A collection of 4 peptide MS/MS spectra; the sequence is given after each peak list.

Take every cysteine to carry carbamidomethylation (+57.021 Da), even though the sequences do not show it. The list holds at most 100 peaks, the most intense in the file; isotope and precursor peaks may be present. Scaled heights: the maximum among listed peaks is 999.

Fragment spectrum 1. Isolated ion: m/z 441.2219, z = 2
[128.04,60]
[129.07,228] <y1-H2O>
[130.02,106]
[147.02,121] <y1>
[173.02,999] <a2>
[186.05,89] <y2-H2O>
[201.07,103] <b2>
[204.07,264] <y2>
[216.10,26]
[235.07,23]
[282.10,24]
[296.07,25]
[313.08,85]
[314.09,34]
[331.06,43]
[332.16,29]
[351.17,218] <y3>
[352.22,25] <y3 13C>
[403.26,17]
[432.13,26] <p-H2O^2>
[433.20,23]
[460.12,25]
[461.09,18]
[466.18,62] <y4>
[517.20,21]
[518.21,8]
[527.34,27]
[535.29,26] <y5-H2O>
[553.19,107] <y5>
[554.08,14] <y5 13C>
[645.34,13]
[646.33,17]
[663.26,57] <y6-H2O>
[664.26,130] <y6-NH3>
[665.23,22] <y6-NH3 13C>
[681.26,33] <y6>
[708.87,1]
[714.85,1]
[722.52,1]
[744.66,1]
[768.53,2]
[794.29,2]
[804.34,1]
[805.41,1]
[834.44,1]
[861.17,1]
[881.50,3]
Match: SLQSDFGK
Match probability: 0.99
Backbone bonds with an ion: 6 of 7

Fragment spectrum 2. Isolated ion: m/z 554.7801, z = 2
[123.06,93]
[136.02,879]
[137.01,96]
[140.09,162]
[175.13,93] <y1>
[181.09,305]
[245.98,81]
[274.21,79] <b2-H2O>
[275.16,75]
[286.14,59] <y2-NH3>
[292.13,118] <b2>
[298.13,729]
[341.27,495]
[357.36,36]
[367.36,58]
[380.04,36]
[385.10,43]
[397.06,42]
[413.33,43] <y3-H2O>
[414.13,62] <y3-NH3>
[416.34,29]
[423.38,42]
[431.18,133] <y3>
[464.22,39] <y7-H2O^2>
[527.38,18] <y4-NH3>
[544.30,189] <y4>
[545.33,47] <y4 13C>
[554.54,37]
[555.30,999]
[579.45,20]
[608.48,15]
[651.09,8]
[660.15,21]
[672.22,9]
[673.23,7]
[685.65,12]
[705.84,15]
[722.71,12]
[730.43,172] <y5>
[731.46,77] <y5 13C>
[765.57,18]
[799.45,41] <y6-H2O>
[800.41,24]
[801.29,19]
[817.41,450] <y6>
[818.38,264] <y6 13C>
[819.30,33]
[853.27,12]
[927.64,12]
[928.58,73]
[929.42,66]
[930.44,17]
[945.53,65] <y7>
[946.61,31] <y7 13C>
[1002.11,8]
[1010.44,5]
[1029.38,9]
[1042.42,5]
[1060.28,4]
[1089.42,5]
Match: YQSWIQQR
Match probability: 0.99
Backbone bonds with an ion: 6 of 7

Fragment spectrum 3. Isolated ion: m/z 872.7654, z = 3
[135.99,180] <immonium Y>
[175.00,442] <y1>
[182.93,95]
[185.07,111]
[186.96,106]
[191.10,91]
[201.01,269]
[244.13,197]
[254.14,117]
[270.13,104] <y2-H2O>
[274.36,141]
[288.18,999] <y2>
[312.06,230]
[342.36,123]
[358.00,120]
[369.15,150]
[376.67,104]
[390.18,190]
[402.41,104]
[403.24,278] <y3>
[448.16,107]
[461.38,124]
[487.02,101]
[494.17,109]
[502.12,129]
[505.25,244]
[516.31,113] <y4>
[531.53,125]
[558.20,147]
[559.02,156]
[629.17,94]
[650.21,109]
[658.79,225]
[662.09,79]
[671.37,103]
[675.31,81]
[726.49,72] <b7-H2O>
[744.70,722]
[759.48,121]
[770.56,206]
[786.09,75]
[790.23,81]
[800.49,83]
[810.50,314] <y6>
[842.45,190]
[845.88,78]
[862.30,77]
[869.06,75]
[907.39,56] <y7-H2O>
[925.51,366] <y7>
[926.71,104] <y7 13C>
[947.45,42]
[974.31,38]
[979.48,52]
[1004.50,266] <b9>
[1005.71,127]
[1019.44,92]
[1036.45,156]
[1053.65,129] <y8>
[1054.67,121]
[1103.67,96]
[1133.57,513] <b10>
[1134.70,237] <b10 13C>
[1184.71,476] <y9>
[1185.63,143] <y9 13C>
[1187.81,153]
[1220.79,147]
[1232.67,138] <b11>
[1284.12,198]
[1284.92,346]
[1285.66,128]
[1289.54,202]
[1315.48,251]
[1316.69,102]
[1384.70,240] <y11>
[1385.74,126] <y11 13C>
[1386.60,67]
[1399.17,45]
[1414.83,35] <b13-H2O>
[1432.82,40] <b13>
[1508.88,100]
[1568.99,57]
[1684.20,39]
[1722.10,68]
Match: KGICVADPYEVTVMQDFFIDLR
Match probability: 0.99
Backbone bonds with an ion: 11 of 21

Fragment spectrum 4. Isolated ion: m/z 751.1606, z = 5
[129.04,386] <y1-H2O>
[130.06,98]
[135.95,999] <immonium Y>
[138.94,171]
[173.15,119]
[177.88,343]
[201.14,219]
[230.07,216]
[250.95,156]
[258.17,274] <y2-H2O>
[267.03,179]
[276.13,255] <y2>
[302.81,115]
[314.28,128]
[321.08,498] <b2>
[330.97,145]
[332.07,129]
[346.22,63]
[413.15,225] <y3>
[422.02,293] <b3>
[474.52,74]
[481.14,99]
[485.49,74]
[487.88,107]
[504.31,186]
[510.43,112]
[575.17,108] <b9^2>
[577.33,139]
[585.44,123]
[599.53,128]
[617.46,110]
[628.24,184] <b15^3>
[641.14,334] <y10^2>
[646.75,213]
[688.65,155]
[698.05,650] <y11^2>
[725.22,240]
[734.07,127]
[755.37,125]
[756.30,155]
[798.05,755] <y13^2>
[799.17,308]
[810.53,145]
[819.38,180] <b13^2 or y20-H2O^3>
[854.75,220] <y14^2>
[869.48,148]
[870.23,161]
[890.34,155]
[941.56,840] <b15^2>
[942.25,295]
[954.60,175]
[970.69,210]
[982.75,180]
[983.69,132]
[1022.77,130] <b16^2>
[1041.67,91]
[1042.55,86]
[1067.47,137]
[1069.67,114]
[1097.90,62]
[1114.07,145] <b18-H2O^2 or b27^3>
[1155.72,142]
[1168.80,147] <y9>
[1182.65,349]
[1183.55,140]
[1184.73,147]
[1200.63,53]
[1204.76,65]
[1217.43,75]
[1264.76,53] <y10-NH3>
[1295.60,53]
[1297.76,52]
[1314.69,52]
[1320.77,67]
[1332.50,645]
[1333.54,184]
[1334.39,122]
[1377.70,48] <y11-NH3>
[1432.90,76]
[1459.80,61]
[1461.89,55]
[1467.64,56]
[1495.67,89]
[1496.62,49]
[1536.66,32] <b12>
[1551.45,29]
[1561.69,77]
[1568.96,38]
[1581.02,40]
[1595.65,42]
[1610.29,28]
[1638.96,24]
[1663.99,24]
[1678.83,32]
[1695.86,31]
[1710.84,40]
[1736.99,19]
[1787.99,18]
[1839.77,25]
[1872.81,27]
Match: CCTKPESERMPCTEDYLSLILNRLCVLHEK
Match probability: 0.90
Backbone bonds with an ion: 12 of 29

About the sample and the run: The sample material stems from Danio rerio. The proteins had been digested by trypsin. Fragmentation by HCD; spectra measured on LTQ Orbitrap. Low-resolution MS/MS; allow 0.5 m/z on fragment masses.